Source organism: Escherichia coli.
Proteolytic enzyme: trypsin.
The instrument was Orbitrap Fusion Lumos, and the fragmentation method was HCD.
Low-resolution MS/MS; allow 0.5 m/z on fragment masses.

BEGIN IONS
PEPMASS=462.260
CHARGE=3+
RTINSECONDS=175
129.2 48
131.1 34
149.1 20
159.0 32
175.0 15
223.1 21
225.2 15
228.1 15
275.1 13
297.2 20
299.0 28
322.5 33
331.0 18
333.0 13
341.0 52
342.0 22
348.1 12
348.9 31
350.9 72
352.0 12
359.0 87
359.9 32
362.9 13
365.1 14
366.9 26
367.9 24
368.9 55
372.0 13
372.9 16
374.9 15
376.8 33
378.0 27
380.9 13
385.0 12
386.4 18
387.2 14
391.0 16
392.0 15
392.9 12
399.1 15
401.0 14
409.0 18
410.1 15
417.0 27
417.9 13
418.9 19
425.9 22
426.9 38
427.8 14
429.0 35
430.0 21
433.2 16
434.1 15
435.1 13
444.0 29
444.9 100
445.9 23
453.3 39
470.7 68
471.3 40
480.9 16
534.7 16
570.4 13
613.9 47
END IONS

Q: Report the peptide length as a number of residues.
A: Residue count: 13.

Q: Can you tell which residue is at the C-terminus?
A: Residue: arginine (R).

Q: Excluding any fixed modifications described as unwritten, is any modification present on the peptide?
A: None to report.

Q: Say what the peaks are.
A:
ion	m/z
y1	175.0
y8^2	470.7
y9^2	534.7
y10^2	570.4
y11^2	613.9
b2	159.0
b8^2	372.0
b3-H2O	228.1
a2	131.1

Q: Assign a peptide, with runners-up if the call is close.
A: SASAKPAEKPSRR - very strong, 99%